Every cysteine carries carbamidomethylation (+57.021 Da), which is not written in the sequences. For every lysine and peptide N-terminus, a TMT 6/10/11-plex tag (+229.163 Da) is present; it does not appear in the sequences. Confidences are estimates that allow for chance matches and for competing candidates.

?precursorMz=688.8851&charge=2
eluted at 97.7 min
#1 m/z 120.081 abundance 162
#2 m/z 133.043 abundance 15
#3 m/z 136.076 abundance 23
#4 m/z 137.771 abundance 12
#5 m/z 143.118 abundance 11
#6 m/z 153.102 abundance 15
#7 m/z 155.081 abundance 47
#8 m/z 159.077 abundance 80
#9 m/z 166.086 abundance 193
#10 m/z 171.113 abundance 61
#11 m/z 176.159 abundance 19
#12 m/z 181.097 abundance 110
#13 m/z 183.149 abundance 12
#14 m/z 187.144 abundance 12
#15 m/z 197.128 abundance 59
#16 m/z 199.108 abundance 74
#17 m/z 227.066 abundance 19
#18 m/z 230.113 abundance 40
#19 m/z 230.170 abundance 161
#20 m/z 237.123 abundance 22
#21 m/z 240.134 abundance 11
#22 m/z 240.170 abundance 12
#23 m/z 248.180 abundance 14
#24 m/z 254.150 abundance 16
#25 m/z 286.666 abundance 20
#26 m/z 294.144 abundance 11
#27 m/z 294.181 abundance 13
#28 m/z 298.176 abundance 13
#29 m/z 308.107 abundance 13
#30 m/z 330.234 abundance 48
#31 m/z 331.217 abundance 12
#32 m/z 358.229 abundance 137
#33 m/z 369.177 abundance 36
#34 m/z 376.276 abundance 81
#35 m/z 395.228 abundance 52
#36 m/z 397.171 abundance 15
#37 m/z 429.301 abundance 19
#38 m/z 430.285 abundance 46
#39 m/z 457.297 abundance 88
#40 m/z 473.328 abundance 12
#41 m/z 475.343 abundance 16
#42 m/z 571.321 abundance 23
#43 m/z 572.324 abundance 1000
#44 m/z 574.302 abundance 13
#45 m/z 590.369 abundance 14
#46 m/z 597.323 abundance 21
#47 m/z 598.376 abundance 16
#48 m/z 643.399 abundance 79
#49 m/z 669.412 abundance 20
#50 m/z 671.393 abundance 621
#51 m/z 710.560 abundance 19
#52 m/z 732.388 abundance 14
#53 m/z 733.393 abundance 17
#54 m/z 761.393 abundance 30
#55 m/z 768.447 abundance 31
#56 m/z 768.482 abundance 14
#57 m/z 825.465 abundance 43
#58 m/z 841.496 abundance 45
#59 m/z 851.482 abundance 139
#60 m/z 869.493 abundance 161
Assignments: 572.324 -> b3, 671.393 -> b4, 166.086 -> y1, 120.081 -> imm(F), 869.493 -> b6, 230.170 -> cleaved tag, 851.482 -> b6-H2O, 358.229 -> b1, 181.097 -> internal-PT-H2O, 457.297 -> b2, 159.077 -> internal-TG, 643.399 -> a4, 199.108 -> internal-PT, 171.113 -> internal-PT-CO, 197.128 -> internal-VP, 330.234 -> a1, 841.496 -> a6, 230.113 -> internal-TGA, 768.447 -> b5, 237.123 -> y2, 429.301 -> a2, 298.176 -> internal-VPT, 294.144 -> y3
Peptide: QVDVPTLTGAF
Estimated confidence: 0.99
Formula: C60[13C]4H102N13[15N]O19
Monoisotopic mass: 1375.7550 Da
Precursor mass error: +0.5 ppm
Backbone bonds with an ion: 9 of 10
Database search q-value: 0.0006
Protein: ATP synthase F(1) complex subunit delta, mitochondrial (Atp5f1d, Q9D3D9)
Protein positions: 57-67
Protein's organism: Mus musculus
Neutral mass: 1375.756 Da
Peptide ends: one end was not made by the enzyme

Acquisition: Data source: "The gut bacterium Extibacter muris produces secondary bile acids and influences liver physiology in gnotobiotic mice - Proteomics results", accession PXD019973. The sample analysed here came from Mus musculus. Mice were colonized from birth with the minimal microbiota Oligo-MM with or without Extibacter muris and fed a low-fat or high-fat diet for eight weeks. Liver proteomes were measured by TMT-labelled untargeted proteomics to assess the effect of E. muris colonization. The enzyme used for digestion was trypsin. The measurements were made on Q Exactive HF.